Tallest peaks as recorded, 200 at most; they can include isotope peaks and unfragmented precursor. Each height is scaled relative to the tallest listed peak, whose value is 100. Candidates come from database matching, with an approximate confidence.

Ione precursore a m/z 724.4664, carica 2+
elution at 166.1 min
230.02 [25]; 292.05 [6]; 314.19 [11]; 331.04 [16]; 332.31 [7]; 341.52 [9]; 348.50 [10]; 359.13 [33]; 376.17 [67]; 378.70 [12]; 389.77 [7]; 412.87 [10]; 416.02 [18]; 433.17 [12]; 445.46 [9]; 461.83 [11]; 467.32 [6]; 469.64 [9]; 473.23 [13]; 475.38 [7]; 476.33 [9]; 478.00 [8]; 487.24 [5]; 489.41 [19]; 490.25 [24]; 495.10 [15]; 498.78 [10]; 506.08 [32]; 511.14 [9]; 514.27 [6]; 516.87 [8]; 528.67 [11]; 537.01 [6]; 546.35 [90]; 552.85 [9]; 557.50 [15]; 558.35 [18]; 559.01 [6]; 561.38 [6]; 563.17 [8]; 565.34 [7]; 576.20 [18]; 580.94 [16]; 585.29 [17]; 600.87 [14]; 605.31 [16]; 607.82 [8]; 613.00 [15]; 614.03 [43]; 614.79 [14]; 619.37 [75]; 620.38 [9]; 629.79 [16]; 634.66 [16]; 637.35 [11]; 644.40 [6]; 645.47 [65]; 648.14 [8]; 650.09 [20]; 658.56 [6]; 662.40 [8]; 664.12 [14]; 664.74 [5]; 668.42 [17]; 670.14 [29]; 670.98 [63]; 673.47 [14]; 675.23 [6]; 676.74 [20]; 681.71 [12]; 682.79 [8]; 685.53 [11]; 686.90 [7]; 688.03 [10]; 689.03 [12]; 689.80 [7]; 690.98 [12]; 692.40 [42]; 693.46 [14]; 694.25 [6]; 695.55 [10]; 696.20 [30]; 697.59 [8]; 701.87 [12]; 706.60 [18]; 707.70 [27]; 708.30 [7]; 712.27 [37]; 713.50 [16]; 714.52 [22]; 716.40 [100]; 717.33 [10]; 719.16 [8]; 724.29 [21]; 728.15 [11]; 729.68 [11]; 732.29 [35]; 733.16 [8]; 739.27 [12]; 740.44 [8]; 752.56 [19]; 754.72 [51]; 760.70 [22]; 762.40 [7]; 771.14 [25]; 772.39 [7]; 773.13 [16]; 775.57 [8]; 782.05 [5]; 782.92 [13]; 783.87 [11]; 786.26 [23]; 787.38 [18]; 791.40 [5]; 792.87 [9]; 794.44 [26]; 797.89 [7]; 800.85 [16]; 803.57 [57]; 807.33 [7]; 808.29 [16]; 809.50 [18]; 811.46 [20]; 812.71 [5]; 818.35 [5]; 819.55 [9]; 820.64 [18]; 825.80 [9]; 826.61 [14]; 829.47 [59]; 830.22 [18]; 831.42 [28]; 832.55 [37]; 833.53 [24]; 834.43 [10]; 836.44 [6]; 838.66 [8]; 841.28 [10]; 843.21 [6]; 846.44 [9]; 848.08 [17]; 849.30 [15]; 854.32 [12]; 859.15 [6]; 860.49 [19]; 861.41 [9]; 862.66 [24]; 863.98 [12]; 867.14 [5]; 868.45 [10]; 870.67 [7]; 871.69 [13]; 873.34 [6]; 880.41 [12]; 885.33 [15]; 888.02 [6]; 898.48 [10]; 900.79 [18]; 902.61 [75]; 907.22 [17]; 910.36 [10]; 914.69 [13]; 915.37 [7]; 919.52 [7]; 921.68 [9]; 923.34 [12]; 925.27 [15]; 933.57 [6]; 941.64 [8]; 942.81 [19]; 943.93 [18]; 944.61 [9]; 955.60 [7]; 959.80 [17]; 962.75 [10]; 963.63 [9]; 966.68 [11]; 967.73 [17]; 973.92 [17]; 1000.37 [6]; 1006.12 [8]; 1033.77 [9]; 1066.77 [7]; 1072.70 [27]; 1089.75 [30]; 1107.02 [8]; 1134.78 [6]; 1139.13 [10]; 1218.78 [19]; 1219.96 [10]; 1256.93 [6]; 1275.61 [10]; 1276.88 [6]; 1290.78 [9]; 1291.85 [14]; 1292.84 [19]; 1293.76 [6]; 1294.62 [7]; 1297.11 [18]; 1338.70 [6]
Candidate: [+229.1629]-EFLIAVGLK[+229.1629] - 99%
Modifications: a TMT 6/10/11-plex tag on the N-terminus and a TMT 6/10/11-plex tag on K9
Calculated monoisotopic mass: 1446.9216 Da
Mass error: -2.3 ppm
Cleavages seen: 8 of 8
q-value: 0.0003
Protein: Autophagy-related protein 2 homolog B (ATG2B, Q96BY7)
Protein positions: 1188-1196
Measured neutral mass: 1446.918 Da
Fragment matches: y1 376.17, y2 489.41, y3 546.35, y4 645.47, y5 716.40, y6 829.47, y7 942.81, y8 1089.75, b1 359.13, b2 506.08, b3 619.37, b4 732.29, b5 803.57, b6 902.61, b8 or y8-NH3 1072.70, b3 isotope 620.38, y5 isotope 717.33, b4 isotope 733.16

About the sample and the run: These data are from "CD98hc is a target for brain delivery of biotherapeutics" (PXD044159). Material from Homo sapiens was analysed. The sample was digested using trypsin. Fragmentation: CID; instrument: Orbitrap Fusion. Fragment masses are of low resolution, good to about 0.5 m/z.